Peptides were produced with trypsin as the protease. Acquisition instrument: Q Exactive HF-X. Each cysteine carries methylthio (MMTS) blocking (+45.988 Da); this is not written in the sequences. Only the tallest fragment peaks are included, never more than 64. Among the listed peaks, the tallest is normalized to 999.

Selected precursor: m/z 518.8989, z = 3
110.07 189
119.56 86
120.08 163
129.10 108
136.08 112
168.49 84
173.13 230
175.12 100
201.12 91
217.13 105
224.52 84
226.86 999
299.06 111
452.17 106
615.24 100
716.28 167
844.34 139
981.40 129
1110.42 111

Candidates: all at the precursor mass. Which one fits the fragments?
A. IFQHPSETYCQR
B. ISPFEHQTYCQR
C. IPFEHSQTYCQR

Answer: B (ISPFEHQTYCQR). Compare the matched b and y ions: 4 for A, 7 for B and 5 for C.

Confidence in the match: 0.99
Labelled peaks: 110.07 is immonium H; 120.08 is immonium F; 136.08 is immonium Y; 173.13 is a2; 175.12 is y1; 201.12 is b2; 452.17 is y3; 615.24 is y4; 716.28 is y5; 844.34 is y6; 981.40 is y7